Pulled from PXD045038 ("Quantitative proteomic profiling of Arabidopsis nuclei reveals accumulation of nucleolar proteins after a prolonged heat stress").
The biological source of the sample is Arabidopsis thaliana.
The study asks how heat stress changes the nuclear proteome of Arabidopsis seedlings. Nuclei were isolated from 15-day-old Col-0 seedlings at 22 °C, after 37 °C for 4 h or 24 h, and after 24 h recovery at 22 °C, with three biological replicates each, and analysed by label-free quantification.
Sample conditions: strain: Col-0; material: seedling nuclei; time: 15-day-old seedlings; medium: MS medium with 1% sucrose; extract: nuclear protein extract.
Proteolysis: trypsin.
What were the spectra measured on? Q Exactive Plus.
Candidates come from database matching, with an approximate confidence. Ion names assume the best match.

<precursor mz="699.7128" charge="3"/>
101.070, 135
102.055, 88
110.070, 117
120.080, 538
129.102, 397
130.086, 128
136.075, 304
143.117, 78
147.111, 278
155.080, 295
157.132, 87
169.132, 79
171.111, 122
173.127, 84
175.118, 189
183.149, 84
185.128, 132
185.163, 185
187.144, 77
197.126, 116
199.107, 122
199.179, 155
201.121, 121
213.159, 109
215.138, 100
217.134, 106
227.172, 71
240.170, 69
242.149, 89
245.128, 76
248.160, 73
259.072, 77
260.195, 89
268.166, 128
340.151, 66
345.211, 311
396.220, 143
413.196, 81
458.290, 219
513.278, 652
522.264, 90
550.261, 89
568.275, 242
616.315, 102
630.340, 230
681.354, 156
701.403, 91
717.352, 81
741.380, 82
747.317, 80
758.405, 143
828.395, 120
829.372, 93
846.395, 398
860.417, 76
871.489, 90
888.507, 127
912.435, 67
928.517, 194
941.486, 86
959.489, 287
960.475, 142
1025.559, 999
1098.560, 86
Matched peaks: 101.070 = Imm-Q, 102.055 = Imm-E, 129.102 = y1-H2O, 130.086 = y1-NH3, 143.117 = GL-CO internal, 147.111 = y1, 155.080 = PG internal, 171.111 = GL internal, 185.163 = a2, 199.107 = PT internal, 199.179 = II-CO internal, 213.159 = b2, 227.172 = II internal, 242.149 = LQ internal, 248.160 = y2, 268.166 = IPG internal, 345.211 = y3, 396.220 = PGLQ internal, 458.290 = y4, 513.278 = y10²⁺, 616.315 = b5, 630.340 = y6, 717.352 = b6, 741.380 = y7-NH3, 758.405 = y7, 828.395 = b7-H2O, 829.372 = b7-NH3, 846.395 = b7, 871.489 = y8, 928.517 = y9, 941.486 = b8-H2O, 959.489 = b8, 1025.559 = y10
Suggested sequence: IVQQM[Oxidation]TEIIPGLQGDLPTK (firm, 99%)
PTMs: oxidation on M5
Elemental formula: C92H157N23O30S
Theoretical neutral mass: 2096.1187 Da
Precursor error: -1.0 ppm
Matched intensity: 64%
Bond coverage: 14 of 18
Observed mass: 2096.117 Da